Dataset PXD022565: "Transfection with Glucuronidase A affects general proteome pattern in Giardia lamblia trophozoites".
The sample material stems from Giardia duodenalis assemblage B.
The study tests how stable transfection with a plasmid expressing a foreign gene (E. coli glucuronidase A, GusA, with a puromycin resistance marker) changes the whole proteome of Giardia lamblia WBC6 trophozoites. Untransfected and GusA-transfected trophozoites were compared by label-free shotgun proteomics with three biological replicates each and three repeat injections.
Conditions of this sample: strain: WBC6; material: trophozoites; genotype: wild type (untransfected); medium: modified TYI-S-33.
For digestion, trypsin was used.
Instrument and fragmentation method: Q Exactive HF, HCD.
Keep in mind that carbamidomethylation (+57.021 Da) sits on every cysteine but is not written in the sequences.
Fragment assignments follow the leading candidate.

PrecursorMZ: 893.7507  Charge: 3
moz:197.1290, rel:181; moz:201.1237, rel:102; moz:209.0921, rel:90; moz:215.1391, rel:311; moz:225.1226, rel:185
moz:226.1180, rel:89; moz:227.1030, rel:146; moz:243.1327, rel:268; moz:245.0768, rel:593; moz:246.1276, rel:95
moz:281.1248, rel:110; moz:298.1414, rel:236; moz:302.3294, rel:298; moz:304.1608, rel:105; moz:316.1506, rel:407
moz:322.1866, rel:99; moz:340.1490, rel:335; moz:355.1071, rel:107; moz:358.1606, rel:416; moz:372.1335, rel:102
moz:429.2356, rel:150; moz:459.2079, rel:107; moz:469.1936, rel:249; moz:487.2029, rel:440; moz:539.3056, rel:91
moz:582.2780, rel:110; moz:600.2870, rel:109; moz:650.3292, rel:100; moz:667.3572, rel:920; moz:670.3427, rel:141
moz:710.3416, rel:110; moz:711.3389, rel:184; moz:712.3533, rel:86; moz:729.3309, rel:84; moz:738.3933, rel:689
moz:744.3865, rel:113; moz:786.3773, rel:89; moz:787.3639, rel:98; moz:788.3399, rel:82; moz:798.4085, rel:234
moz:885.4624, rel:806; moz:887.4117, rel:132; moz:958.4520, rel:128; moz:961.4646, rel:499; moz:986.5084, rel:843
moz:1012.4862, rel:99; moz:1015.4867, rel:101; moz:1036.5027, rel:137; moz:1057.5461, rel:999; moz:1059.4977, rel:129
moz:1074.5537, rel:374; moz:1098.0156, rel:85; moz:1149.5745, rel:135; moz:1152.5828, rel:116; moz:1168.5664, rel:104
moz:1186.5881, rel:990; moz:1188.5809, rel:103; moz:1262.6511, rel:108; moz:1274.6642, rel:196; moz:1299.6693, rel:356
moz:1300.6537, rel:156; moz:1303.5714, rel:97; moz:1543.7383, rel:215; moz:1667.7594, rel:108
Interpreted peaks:
  539.31 y4
  670.34 y5
  798.41 y6
  961.46 y7
  1074.55 y8
  1274.66 y10
  1667.76 y13
  1098.02 y18 2+
  372.13 b3
  355.11 b3-NH3
Best candidate: NPCIGNGWIDDYSILYQMNHIR (probable)
PTMs: only the fixed ones; Calculated mass: 2678.2370 Da; Precursor error: -2.5 ppm; Explained intensity: 13%; Bond coverage: 9 of 21; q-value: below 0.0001; Observed mass: 2678.230 Da; Order not fixed by the main ion series: N1-C3, G5-I9, D10-Y12, S13-I14, N19-R22